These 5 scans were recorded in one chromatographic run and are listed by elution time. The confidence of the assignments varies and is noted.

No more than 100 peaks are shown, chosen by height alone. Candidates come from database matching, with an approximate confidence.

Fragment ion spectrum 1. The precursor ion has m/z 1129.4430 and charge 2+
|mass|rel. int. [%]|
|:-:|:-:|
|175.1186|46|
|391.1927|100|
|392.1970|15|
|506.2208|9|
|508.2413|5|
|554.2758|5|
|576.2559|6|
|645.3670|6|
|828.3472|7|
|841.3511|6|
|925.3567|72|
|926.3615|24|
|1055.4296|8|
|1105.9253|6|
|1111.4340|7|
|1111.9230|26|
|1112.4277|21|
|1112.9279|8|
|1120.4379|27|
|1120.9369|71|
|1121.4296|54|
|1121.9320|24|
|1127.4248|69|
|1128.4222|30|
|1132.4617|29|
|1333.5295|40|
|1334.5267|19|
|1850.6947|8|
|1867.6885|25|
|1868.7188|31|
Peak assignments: y1 = 175.12; y3 = 391.19; y3 M+1 = 392.20; y4 = 506.22; y7-18 = 841.35; b9 = 925.36; b9 M+1 = 926.36; parent-18^2 = 1120.44; parent-17^2 = 1120.94; parent-17^2 M+1 = 1121.43; parent-17^2 M+2 = 1121.93; b11 = 1127.42; b11 M+1 = 1128.42; y12 = 1333.53; y12 M+1 = 1334.53; b18 = 1867.69
Possible sequences:
* NQGSSVSQDSDSQGHSEDSER with a sodium ion in place of a proton (+21.982 Da); the site is not settled (confidence 0.40)

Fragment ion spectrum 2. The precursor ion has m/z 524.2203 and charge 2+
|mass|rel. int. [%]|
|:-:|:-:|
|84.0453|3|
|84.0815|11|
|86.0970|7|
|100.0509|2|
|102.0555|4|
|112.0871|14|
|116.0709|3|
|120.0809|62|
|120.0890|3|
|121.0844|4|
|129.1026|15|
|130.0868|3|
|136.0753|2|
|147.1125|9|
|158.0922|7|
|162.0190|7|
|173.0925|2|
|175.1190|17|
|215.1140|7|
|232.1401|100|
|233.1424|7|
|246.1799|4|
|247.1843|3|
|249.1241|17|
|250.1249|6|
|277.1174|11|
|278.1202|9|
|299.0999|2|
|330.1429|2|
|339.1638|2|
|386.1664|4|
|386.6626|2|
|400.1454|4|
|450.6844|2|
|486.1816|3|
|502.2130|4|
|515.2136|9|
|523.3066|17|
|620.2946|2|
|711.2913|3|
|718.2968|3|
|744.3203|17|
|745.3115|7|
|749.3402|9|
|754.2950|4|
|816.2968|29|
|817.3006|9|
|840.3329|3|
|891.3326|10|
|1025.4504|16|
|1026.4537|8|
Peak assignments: Imm-E-18 = 84.05; Imm-E = 102.06; Imm-R-17 = 112.09; Imm-F = 120.08; Imm-F M+1 = 121.08; y1-17 = 158.09; int(TA) = 173.09; y1 = 175.12; y2-17 = 215.11; y2 = 232.14; y2 M+1 = 233.14; b2 = 299.10; y3-17 = 330.14; a3 = 400.15; y8^2 = 450.68; parent-18^2 = 515.21; y6 = 620.29; y7 = 749.34; b7 = 816.30; b7 M+1 = 817.30
Possible sequences:
* FEETTADGR plus a sodium ion in place of a proton (+21.982 Da), site not determined (confidence 0.90)

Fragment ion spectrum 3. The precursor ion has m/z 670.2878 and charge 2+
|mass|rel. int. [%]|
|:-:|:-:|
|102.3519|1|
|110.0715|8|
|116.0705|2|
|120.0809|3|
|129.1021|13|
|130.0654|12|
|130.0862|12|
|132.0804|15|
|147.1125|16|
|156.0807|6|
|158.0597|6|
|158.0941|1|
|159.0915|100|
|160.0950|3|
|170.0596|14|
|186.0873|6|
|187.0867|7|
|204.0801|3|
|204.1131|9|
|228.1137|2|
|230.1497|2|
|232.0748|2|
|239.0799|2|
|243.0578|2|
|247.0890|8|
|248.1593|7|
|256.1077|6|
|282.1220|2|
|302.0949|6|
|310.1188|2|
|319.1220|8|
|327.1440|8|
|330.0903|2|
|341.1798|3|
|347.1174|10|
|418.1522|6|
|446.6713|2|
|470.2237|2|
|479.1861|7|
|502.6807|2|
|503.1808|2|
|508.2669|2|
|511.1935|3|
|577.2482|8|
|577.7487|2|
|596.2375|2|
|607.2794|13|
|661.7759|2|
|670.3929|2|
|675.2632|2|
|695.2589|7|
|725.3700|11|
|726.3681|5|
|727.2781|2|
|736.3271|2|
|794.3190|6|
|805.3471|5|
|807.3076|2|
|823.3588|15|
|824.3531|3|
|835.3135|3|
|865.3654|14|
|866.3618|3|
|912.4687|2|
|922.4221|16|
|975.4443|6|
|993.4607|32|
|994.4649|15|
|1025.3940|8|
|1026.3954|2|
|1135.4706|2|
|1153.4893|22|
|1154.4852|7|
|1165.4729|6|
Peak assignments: Imm-H = 110.07; y1-18 = 129.10; y1-17 = 130.09; y1 = 147.11; Imm-W = 159.09; Imm-W M+1 = 160.10; int(C[Carbamidomethyl]A-28) = 204.08; y2-18 = 230.15; int(C[Carbamidomethyl]A) = 232.07; y2 = 248.16; a2 = 319.12; b2 = 347.12; b3 = 418.15; y4 = 470.22; b8^2 = 511.19; y10^2 = 577.25; y10^2 M+1 = 577.75; y5 = 607.28; parent-17^2 = 661.78; y6 = 736.33; y7-18 = 805.35; y7 = 823.36; y8 = 922.42; y9-18 = 975.44; y9 = 993.46; y9 M+1 = 994.46; y10-18 = 1135.47; y10 = 1153.49; y10 M+1 = 1154.49
Possible sequences:
* WC[Carbamidomethyl]AVSEHEATK plus a sodium ion in place of a proton (+21.982 Da), site not determined (confidence 0.90)

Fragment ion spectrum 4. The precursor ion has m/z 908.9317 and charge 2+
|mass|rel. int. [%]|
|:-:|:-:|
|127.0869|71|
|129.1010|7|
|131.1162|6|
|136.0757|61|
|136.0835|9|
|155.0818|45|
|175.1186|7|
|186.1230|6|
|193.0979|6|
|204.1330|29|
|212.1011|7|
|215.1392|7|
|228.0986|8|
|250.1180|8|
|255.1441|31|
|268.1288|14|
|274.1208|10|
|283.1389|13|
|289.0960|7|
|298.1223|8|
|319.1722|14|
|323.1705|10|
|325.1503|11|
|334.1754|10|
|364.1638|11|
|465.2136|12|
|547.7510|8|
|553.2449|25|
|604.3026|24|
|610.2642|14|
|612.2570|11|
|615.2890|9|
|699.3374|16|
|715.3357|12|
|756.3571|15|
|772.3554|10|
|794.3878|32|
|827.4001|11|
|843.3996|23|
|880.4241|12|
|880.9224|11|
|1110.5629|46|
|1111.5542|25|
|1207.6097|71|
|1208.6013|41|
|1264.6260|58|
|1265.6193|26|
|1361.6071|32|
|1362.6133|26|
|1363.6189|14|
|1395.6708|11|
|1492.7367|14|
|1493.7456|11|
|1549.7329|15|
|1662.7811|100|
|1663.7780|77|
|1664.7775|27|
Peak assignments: a2 = 127.09; b2 = 155.08; y1 = 175.12; b3-18 = 250.12; b3 = 268.13; y3 = 319.17; int(AGPP) = 323.17; b4 = 325.15; b6 = 553.24; y13^2 = 604.30; b7 = 610.26; y7 = 699.34; y8 = 756.36; y9 = 827.40; y19^2 = 880.42; y19^2 M+1 = 880.92; y12 = 1110.56; y13 = 1207.61; y14 = 1264.63; y14 M+1 = 1265.62; y15 = 1395.67; y16 = 1492.74; y16 M+1 = 1493.75; y17 = 1549.73; y18 = 1662.78; y18 M+1 = 1663.78; y18 M+2 = 1664.78
Possible sequences:
* GPP[Oxidation]GPMGPP[Oxidation]GLAGPPGESGR (confidence 0.50)
* GPP[Oxidation]GPMGPPGLAGPP[Oxidation]GESGR (confidence 0.25)

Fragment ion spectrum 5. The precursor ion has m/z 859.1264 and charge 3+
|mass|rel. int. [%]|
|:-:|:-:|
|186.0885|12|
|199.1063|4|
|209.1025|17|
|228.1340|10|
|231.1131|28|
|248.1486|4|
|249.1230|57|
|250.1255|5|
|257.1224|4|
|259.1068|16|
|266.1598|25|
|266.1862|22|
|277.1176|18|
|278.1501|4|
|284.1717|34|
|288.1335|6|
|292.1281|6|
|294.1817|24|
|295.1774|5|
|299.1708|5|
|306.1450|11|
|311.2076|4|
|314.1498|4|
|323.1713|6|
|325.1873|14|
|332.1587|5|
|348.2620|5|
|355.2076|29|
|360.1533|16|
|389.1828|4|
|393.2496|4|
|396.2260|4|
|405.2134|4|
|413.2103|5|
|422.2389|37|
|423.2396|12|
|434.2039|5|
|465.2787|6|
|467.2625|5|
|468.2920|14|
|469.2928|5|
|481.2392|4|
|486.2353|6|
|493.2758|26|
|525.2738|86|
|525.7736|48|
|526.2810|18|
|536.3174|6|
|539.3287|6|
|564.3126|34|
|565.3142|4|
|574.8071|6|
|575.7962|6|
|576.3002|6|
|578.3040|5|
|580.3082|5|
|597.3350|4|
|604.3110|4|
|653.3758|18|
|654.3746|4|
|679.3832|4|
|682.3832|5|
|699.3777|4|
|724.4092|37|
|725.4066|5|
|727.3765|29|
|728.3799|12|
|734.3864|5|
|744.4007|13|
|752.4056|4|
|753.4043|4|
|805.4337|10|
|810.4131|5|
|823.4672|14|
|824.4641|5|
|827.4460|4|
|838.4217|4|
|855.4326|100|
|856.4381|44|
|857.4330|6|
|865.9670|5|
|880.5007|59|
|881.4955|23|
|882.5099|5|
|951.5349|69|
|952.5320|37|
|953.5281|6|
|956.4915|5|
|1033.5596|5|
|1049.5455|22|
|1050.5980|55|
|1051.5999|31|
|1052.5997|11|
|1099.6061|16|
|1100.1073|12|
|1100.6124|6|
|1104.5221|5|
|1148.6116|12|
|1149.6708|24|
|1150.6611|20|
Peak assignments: int(AN) = 186.09; int(TP) = 199.11; int(AH) = 209.10; int(VAG) = 228.13; a2 = 249.12; a2 M+1 = 250.13; int(ANA) = 257.12; b2-18 = 259.11; y2-18 = 266.16; b2 = 277.12; y2 = 284.17; int(YQ) = 292.13; int(NAL) = 299.17; int(AAY) = 306.15; y3 = 355.21; b3-18 = 360.15; int(QAAY) = 434.20; y4 = 468.29; y4 M+1 = 469.29; y5 = 539.33; y6 = 653.38; y6 M+1 = 654.37; y7 = 724.41; y7 M+1 = 725.41; y9 = 880.50; y10 = 951.53; y10 M+1 = 952.53; y10 M+2 = 953.53; y11 = 1050.60; y11 M+1 = 1051.60; y11 M+2 = 1052.60; y22^2 = 1148.61; y12 = 1149.67
Possible sequences:
* EFTPQMQAAYQKVVAGVANALAHK as its M+3 isotope (confidence 0.90)

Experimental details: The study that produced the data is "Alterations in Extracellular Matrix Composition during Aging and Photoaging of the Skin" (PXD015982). Species: Homo sapiens. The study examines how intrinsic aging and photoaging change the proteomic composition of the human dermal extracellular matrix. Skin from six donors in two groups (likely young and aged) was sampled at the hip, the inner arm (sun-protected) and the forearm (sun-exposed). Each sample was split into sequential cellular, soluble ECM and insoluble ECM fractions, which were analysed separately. Cryo-milled skin was extracted step-wise into a cellular fraction (NaCl/CHAPS), a soluble ECM fraction (chaotrope) and an insoluble ECM fraction (CNBr digest). Each fraction was digested by FASP with trypsin and analysed by nanoLC C18 120-min gradient on an LTQ Orbitrap Velos with top-20 CID. Sample conditions: material: skin, forearm (sun-exposed); extract: cellular fraction (NaCl/CHAPS). The digesting enzyme was trypsin. Instrument of acquisition: LTQ Orbitrap Velos.